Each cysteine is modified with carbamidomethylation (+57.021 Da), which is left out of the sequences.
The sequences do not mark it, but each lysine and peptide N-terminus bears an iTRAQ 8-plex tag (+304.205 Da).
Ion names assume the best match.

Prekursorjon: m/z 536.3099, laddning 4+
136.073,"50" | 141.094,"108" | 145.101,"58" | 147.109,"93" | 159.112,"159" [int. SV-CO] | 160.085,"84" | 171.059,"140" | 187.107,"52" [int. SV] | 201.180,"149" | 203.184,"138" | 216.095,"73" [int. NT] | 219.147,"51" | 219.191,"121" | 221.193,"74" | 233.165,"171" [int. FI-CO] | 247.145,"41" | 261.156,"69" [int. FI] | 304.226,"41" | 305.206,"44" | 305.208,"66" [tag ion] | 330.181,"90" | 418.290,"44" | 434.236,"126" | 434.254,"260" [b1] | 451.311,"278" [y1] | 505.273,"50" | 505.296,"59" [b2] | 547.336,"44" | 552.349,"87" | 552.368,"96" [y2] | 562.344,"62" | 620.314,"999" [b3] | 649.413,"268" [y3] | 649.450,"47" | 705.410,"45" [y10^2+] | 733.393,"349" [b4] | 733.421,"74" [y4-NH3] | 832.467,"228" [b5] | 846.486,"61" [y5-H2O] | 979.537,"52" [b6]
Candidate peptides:
#1 EADLVFISVNTPTK 99%
PTMs: only the fixed ones
Elemental formula: C83[13C]14H160N22[15N]2O29
Monoisotopic mass: 2141.2193 Da
Precursor error: -4.1 ppm
Share of listed intensity explained: 66%
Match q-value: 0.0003
Protein's organism: Mus musculus

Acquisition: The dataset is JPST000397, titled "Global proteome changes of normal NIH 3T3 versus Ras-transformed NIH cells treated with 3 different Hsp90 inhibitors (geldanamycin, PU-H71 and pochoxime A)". The sample was taken from Mus musculus. Experimental condition: material: cultured fibroblast cells; time: 24 h treatment; medium: DMEM with 10% fetal bovine serum; mixed in run: normal NIH-3T3 and Ras-transformed NIH-3T3 cells treated with vehicle (DMSO), geldanamycin, PU-H71 or pochoxime A. Peptides were generated by digestion with trypsin. Recorded on TripleTOF 5600.